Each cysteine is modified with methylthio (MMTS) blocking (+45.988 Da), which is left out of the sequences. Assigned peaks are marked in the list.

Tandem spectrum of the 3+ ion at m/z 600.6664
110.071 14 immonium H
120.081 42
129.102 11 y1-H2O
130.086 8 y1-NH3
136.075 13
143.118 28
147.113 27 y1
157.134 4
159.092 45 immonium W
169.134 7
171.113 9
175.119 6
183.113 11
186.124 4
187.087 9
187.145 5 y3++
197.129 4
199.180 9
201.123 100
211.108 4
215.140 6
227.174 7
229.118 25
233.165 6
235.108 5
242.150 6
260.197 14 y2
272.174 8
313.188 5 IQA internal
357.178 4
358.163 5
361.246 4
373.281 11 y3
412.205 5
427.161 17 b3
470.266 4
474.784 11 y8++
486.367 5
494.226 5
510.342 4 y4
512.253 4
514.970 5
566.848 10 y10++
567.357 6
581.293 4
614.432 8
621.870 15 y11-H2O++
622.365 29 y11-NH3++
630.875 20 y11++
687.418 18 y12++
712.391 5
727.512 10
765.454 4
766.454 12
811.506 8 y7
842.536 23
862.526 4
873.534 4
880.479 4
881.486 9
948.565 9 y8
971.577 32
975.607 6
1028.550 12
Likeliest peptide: [Gln->pyro-Glu]-QEWIQAIHSTIHLLK [confident, 99%]
Mods: cyclisation to pyroglutamate on the N-terminus
Monoisotopic mass: 1798.9730 Da
Share of listed intensity explained: 36%
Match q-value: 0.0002
From protein: Switching B-cell complex subunit SWAP70 (Swap70, D3ZRE7)
Protein positions: 331-345
Looks chimeric with: DLEDLQILIK [z=2] - 229.118 -> b2 | 358.163 -> b3 | 486.367 -> y4 | 727.512 -> y6 | 842.536 -> y7 | 971.577 -> y8

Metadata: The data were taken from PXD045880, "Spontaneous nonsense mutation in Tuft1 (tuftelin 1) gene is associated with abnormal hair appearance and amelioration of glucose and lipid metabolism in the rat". Sample from Rattus norvegicus. Proteins were subjected to digestion with trypsin. MS instrument: Orbitrap Exploris 480 | fragmentation: HCD.